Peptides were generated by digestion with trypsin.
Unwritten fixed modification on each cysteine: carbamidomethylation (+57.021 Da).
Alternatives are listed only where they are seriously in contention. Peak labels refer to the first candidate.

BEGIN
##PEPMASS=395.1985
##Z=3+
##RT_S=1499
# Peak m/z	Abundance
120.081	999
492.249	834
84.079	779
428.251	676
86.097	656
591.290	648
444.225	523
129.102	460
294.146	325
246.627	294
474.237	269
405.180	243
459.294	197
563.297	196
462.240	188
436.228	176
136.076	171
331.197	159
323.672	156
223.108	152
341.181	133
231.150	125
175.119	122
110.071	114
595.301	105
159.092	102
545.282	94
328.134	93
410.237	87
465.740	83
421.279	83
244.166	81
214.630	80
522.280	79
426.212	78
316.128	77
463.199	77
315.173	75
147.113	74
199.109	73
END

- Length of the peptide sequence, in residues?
  A total of 9 residues.

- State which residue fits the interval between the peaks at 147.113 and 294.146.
  The gap equals 147.033 and corresponds to methionine (M) with oxidation, which has a residue mass of 147.035.

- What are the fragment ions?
  147.113 (y1 +K); 294.146 (y2 +M(+15.99)); 492.249 (y4 +PT); 246.627 (y4(2+)); 444.225 (b3 +KWE); 591.290 (b4 +F); 129.102 (y1-H2O); 331.197 (y3-CH4SO); 428.251 (y4-CH4SO); 474.237 (y4-H2O); 214.630 (y4-CH4SO(2+)); 426.212 (b3-H2O); 563.297 (a4); 199.109 (internal TP); 316.128 (internal WE); 463.199 (internal WEF); 120.081 (Imm-F); 159.092 (Imm-W)

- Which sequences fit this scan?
  KWEFTPTM(+15.99)K
Match confidence: almost certain, 99%
Other possibilities: -